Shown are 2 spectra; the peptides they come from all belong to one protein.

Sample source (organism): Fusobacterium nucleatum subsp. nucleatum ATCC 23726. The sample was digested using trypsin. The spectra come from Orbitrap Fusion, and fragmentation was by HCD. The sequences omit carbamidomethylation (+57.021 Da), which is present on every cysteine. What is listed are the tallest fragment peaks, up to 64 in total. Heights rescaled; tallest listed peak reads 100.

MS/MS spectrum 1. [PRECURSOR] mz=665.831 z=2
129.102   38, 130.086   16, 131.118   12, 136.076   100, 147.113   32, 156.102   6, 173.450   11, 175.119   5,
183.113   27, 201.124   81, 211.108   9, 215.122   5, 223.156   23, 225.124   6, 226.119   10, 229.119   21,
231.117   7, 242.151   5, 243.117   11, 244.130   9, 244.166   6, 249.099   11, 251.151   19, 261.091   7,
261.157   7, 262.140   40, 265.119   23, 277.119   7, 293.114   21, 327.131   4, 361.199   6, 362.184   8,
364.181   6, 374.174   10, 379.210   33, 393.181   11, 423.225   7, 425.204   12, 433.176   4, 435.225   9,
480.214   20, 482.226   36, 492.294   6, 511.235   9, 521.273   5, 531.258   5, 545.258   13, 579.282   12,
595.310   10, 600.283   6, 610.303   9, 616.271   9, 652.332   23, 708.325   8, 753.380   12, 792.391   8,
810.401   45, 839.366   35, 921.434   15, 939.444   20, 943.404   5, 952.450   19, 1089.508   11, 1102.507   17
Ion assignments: 147.11 y(1); 262.14 y(2); 393.18 y(3); 480.21 y(4); 579.28 y(5); 708.33 y(6); 839.37 y(7); 952.45 y(8); 1089.51 y(9); 545.26 y(9)²⁺; 242.15 b(2); 379.21 b(3); 492.29 b(4); 129.10 y(1)-H2O; 130.09 y(1)-NH3; 244.13 y(2)-H2O; 600.28 y(10)-H2O²⁺; 225.12 b(2)-NH3; 361.20 b(3)-H2O; 362.18 b(3)-NH3; 374.17 int. IME; 433.18 int. VSMD; 511.24 int. HIME
Putative peptide: IQHIMEVSMDK, very high, 99%

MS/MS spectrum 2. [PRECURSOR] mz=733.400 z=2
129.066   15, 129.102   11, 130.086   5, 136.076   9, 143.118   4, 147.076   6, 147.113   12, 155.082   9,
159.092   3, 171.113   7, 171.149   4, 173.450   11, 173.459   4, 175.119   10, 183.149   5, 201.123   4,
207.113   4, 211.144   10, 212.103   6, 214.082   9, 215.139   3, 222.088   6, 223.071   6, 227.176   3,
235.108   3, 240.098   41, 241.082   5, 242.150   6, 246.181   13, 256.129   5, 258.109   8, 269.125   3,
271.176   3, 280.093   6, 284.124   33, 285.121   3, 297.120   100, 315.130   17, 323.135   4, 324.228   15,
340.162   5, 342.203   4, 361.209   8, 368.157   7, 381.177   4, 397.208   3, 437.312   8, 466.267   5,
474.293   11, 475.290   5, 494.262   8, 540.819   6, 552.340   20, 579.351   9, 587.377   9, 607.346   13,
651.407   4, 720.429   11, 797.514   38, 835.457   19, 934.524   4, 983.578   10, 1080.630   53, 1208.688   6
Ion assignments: 147.11 y(1); 246.18 y(2); 361.21 y(3); 474.29 y(4); 587.38 y(5); 797.51 y(7); 983.58 y(9); 1080.63 y(10); 540.82 y(10)²⁺; 1208.69 y(12); 258.11 b(2); 315.13 b(3); 129.10 y(1)-H2O; 130.09 y(1)-NH3; 240.10 b(2)-H2O; 241.08 b(2)-NH3; 297.12 b(3)-H2O; 368.16 b(4)-H2O; 129.07 int. GA; 155.08 int. PG; 183.15 int. PL-CO; 211.14 int. PL; 227.18 int. LL; 284.12 int. PGE; 324.23 int. PLL; 342.20 int. LLD; 381.18 int. PGEP; 397.21 int. GEPL; 437.31 int. PLLL; 494.26 int. PGEPL; 552.34 int. PLLLD; 607.35 int. PGEPLL; 651.41 int. PLLLDV
Putative peptide: EQGAPGEPLLLDVK, very high, 99%

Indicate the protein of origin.
Pyruvate synthase (nifJ, D5RDA3).

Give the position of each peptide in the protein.
EQGAPGEPLLLDVK (334-347), IQHIMEVSMDK (904-914).

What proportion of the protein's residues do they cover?
2% of the sequence (25 out of 1190 residues).